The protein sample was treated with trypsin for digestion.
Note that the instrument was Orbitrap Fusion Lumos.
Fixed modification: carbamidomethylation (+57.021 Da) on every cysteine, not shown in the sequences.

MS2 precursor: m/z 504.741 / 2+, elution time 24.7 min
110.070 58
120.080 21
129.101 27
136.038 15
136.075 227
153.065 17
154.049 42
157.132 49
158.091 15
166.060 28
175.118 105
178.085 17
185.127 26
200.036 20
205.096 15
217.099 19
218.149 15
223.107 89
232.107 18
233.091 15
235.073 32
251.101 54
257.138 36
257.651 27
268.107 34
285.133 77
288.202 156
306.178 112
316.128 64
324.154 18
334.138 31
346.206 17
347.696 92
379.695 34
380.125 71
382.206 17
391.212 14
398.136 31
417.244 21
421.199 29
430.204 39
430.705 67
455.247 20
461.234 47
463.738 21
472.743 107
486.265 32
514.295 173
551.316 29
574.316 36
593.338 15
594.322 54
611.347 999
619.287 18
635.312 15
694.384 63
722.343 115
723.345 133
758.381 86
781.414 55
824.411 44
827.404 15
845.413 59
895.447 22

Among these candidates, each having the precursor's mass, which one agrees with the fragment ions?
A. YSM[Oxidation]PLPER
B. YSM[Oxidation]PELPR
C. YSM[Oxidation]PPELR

C: YSM[Oxidation]PPELR. Number of matched b and y ions: 10 for A, 10 for B and 12 for C.

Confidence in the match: 0.99
Explained peaks: 175.118: y1, 288.202: y2, 417.244: y3, 514.295: y4, 257.651: y4^2, 611.347: y5, 306.178: y5^2, 758.381: y6, 379.695: y6^2, 845.413: y7, 251.101: b2, 398.136: b3, 158.091: y1-17, 593.338: y5-18, 594.322: y5-17, 694.384: y6-64, 347.696: y6-64^2, 781.414: y7-64, 827.404: y7-18, 233.091: b2-18, 334.138: b3-64, 380.125: b3-18, 223.107: a2, 472.743: precursor-64^2, 235.073: int(SM[Oxidation]), 324.154: int(PPE), 136.075: imm(Y)
Apparently also in the isolation window: LASYIDQAK, charge 2, m/z 504.77; its peaks: 185.127: b2, 218.149: y2, 346.206: y3, 461.234: y4, 574.316: y5, 824.411: y7, 895.447: y8